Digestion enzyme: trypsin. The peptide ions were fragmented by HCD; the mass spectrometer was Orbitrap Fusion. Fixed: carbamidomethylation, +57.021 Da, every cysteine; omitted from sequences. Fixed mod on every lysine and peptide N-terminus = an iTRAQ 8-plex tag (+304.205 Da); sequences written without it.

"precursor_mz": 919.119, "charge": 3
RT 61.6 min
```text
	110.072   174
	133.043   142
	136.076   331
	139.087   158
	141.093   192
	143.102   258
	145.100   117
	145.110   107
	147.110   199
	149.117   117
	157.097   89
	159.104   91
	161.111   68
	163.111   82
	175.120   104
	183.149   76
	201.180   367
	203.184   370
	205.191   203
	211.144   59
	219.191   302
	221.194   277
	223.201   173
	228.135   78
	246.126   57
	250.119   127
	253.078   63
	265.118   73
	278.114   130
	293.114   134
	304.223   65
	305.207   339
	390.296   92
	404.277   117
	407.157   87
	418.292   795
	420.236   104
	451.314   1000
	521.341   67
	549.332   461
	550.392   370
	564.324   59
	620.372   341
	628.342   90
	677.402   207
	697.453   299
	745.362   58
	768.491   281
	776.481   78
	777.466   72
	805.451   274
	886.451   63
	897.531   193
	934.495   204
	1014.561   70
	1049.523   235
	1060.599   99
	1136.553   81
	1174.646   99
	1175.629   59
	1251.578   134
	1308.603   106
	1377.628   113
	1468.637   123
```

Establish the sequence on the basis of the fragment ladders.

At charge 3+, a precursor m/z of 919.119 gives a neutral mass of 2754.335 Da.

For the y series, read from the C-terminus and start from water plus a proton (19.018):
y1 451.314: +432.296 = K(+304.21)
y2 550.392: +99.078 = V
y3 697.453: +147.061 = F
y4 768.491: +71.038 = A
y5 897.531: +129.040 = E
y6 1060.599: +163.068 = Y
y7 1174.646: +114.047 = N
Final y -> MH+: 1580.70 = an unresolved gap

b series, read from the N-terminus, beginning at a proton (1.007):
b1 418.292: +417.285 = L/I with the terminal +304.21
b2 549.332: +131.040 = M
b3 620.372: +71.040 = A
b4 677.402: +57.030 = G
b5 805.451: +128.049 = Q
b6 934.495: +129.044 = E
b7 1049.523: +115.028 = D
b8 1136.553: +87.030 = S
b9 1251.578: +115.025 = perhaps D
b10 1308.603: +57.025 = G
b11 1468.637: +160.034 = C(+57.02)

Between the cleavages of b 1468.637 and y 1174.646, by the precursor mass: 113.07 = L/I

Sequence with mass gaps: LMAGQEDS<gap 115.025>GCLNYEAFVK. Mass does not tell L from I, so L stands for either.

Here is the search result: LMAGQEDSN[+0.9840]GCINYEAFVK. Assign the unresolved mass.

N[+0.9840] accounts for the 115.025 gap (calc. 115.027).
Total: 2754.345 Da calculated, 2754.335 Da from the precursor.

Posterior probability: 99%
Ion assignments: C(cam) immonium (133.04) | Y immonium (136.08) | int IN (228.14) | int NY-CO (250.12) | int YE-CO (265.12) | int NY (278.11) | int YE (293.11) | a1 (390.30) | int NYE (407.16) | b1 (418.29) | y1 (451.31) | a2 (521.34) | b2 (549.33) | y2 (550.39) | b3 (620.37) | b4 (677.40) | y3 (697.45) | y4 (768.49) | b5 (805.45) | y5 (897.53) | b6 (934.50) | b7 (1049.52) | y6 (1060.60) | b8 (1136.55) | y7 (1174.65) | b9 (1251.58) | b10 (1308.60) | b11 (1468.64)